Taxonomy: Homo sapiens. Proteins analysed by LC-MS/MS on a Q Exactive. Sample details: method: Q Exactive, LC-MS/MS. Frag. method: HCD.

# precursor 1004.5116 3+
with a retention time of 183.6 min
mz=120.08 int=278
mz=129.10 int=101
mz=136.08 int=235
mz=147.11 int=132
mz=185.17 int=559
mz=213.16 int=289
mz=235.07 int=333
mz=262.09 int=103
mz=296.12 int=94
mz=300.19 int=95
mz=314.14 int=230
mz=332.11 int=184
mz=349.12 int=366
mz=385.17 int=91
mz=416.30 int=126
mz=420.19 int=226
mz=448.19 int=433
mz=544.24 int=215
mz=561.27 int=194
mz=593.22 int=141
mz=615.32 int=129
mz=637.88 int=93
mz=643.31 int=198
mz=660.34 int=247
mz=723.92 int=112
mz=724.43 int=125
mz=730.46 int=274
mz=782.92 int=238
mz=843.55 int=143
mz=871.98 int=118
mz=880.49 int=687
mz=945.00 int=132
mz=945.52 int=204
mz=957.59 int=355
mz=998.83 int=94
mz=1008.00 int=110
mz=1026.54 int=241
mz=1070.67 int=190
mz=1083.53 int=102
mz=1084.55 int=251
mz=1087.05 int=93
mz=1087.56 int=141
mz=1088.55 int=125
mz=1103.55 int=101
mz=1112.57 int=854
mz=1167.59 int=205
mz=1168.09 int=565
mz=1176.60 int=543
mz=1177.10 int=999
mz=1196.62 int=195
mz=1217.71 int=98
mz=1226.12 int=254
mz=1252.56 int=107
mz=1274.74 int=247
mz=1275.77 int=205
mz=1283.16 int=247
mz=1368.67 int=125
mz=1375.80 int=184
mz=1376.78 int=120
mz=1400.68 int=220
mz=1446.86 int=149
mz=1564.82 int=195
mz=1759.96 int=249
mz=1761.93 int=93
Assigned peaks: 147.11 = y1 +K; 416.30 = y3 +RL; 730.46 = y6 +NSL; 843.55 = y7 +I; 957.59 = y8 +N; 1070.67 = y9 +I; 1274.74 = y11 +GF; 637.88 = y11++; 1375.80 = y12 +T; 1446.86 = y13 +A; 723.92 = y13++; 1759.96 = y16 +PTD; 880.49 = y16++; 945.00 = y17++ +E; 1026.54 = y18++ +Y; 1112.57 = y20++ +GD; 1176.60 = y21++ +Q; 1226.12 = y22++ +V; 1283.16 = y23++ +N; 213.16 = b2 +LV; 300.19 = b3 +S; 561.27 = b5 +M[Oxidation]N; 660.34 = b6 +V; 1252.56 = b11; 129.10 = y1-H2O; 871.98 = y16-NH3++; 1103.55 = y20-H2O++; 1167.59 = y21-H2O++; 1168.09 = y21-NH3++; 544.24 = b5-NH3; 643.31 = b6-NH3; 185.17 = a2; 998.83 = parent-NH3+++; 235.07 = internal SM[Oxidation]; 262.09 = internal M[Oxidation]N; 296.12 = internal PTD-H2O; 314.14 = internal PTD; 349.12 = internal SM[Oxidation]N; 385.17 = internal PTDA; 448.19 = internal VSM[Oxidation]N; 120.08 = F immonium; 136.08 = Y immonium; 724.43 = y13++ iso1; 1177.10 = y21++ iso1
Proposed sequence: LVSM[Oxidation]NVQGDYEPTDATGFININSLRLK
Estimated confidence: confident
Source protein: Argininosuccinate synthase (ASS1, P00966); Location: 374-400; Species: Homo sapiens; Precursor neutral mass: 3010.513 Da; Order not fixed by the main ion series: L1-V2, G8-D9, P12-D14, G17-F18, N22-L24, R25-L26